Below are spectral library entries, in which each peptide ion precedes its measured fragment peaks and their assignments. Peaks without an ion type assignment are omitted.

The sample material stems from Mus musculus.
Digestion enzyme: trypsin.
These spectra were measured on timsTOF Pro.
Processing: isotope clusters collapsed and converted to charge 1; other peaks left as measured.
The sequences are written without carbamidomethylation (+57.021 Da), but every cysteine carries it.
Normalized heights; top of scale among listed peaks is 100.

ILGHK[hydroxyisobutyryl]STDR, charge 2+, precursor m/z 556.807
478.227=1 y4
692.359=4 y5
829.417=2 y6
886.438=11 y7
999.523=5 y8
1112.606=100 prec
Match probability: 0.90

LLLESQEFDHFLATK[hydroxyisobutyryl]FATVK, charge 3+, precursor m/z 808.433
227.174=3 b2
340.257=1 b3
418.269=1 y4
469.303=2 b4
565.330=5 y5
770.739=2 y19(3+)
772.402=1 b13(2+)
779.456=1 y6
880.514=6 y7
925.978=2 y15-17(2+)
951.550=10 y8
1033.520=1 y17-18(2+)
1064.639=2 y9
1211.699=3 y10
1212.594=2 b10
1359.658=4 b11
1472.743=5 b12
1610.865=4 y13
1739.896=6 y14
1867.968=3 y15
1954.991=31 y16
2067.022=2 y17-17
2077.078=1 b17
2084.035=42 y17
2178.098=4 b18
2197.117=100 y18
2310.206=12 y19
2423.286=72 prec
Match probability: 0.90

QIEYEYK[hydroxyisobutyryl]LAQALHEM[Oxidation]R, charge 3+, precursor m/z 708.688
351.176=13 y5(2+)
517.235=28 b4-17
542.781=30 y9(2+)
568.287=13 b8-18(2+)
837.419=17 b13(2+)
971.468=38 y8
1298.697=39 y10
1461.757=21 y11
1590.792=78 y12
1753.863=42 y13
1864.923=20 y14-18
1882.912=100 y14
Match probability: 0.90

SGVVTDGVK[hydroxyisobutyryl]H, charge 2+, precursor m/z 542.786
244.130=4 b3
315.200=4 a4
343.196=10 b4
412.222=5 y7-18(2+)
444.246=7 b5
469.271=4 y3
470.756=6 y8(2+)
641.325=42 y5
715.366=4 b8
742.373=100 y6
841.437=70 y7
Match probability: 0.90